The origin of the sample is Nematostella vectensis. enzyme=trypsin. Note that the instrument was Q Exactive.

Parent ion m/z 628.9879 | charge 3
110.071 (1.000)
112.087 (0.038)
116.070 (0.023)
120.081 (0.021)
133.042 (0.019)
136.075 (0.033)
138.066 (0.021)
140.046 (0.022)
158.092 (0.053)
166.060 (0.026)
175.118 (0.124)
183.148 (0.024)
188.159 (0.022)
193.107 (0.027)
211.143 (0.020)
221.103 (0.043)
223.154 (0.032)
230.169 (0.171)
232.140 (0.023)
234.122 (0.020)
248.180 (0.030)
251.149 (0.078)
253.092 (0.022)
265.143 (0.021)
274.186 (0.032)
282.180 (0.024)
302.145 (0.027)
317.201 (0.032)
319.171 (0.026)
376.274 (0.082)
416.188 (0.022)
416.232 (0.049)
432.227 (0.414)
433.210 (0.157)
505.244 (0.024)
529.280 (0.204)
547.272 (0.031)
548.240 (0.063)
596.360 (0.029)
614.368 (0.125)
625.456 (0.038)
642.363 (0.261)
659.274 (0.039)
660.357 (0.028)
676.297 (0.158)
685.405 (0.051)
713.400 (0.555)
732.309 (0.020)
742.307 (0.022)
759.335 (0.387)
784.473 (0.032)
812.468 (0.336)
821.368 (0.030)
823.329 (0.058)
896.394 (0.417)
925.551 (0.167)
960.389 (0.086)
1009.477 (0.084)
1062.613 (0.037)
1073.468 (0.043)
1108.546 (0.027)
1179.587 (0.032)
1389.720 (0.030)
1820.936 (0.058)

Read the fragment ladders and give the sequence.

For the precursor at m/z 628.9879 in charge state 3+, the neutral mass is 1883.942 Da.

From the C-terminus, the y series, with water plus one proton (19.018) as its origin:
y1 175.118: +156.100 = R
y2 232.140: +57.022 = G
y3 319.171: +87.031 = S
y4 433.210: +114.039 = N
y5 548.240: +115.030 = D
y6 676.297: +128.057 = Q
y7 823.329: +147.032 = M(+15.99)
y8 960.389: +137.060 = H
y9 1073.468: +113.079 = L/I
Interval from the last y ion to the full peptide (MH+): 811.48 = an unread stretch

The b series is read from the N-terminus and starts from a proton (1.007):
b1 317.201: +316.194 = S with the terminal +229.16
b2 432.227: +115.026 = D
b3 529.280: +97.053 = P
b4 642.363: +113.083 = L/I
b5 713.400: +71.037 = A
b6 812.468: +99.068 = V
b7 925.551: +113.083 = L/I
b8 1062.613: +137.062 = H

The match is (tmt)-SDPIAVLHM(ox)QDNSGR (calculated mass 1883.936 Da). Telling L from I takes more than these masses.

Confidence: 99%
Identified fragments:
mz,ion
175.118,y1
232.140,y2
319.171,y3
433.210,y4
548.240,y5
676.297,y6
823.329,y7
960.389,y8
1073.468,y9
317.201,b1
432.227,b2
529.280,b3
642.363,b4
713.400,b5
812.468,b6
925.551,b7
1062.613,b8
158.092,y1-NH3
302.145,y3-NH3
416.188,y4-NH3
659.274,y6-NH3
759.335,y7-CH4SO
896.394,y8-CH4SO
1009.477,y9-CH4SO
1108.546,y10-CH4SO
1179.587,y11-CH4SO
1389.720,y13-CH4SO
614.368,a4
685.405,a5
784.473,a6
183.148,int. PI-CO
211.143,int. PI
223.154,int. LH-CO
251.149,int. LH
282.180,int. PIA
110.071,imm H
112.087,imm R-NH3
230.169,whole tag